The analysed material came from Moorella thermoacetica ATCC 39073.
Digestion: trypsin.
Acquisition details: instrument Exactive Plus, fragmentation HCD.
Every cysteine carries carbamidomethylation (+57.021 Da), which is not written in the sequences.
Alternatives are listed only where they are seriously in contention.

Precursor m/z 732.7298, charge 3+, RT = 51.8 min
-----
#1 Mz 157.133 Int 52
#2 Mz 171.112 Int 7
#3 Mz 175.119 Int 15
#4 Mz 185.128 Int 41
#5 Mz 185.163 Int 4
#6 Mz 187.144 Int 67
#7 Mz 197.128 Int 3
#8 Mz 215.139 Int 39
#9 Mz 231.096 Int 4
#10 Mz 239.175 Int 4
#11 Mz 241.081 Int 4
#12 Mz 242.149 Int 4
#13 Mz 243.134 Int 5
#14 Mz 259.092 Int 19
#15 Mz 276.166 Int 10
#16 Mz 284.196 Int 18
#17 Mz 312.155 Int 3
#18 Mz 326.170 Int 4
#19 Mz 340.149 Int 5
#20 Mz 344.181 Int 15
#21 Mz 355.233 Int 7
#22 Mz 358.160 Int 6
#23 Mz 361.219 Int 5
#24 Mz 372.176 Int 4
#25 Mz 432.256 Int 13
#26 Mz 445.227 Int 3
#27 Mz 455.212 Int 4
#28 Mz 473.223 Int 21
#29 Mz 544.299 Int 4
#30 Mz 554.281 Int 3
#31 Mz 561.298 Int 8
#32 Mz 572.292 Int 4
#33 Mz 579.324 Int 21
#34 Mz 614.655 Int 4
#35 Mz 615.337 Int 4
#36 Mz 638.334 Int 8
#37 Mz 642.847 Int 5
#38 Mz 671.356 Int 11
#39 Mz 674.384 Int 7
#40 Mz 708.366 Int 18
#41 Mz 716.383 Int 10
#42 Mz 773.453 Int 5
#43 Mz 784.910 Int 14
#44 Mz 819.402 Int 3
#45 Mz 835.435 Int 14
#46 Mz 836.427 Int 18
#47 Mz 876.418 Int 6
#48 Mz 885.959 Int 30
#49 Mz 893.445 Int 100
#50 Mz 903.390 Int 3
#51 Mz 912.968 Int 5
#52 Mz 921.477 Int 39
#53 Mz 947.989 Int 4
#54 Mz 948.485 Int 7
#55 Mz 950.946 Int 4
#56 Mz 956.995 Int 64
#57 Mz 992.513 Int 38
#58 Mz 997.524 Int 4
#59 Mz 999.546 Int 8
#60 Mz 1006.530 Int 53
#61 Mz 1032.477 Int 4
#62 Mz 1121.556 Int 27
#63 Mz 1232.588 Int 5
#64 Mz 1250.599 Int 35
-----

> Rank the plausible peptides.
  AIVAATTHFREPEVLAEVSR (prob. 0.98)

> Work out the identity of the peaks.
175.119 y1 +R; 361.219 y3 +VS; 561.298 y5 +AE; 674.384 y6 +L; 773.453 y7 +V; 999.546 y9 +PE; 642.847 y11^2 +RE; 716.383 y12^2 +F; 784.910 y13^2 +H; 835.435 y14^2 +T; 885.959 y15^2 +T; 921.477 y16^2 +A; 956.995 y17^2 +A; 638.334 y17^3; 1006.530 y18^2 +V; 671.356 y18^3; 185.128 b2 +AI; 284.196 b3 +V; 355.233 b4 +A; 912.968 y16-17^2; 947.989 y17-18^2; 948.485 y17-17^2; 997.524 y18-18^2; 157.133 a2; 171.112 VA internal; 242.149 VAA internal; 326.170 PEV internal; 455.212 EPEV internal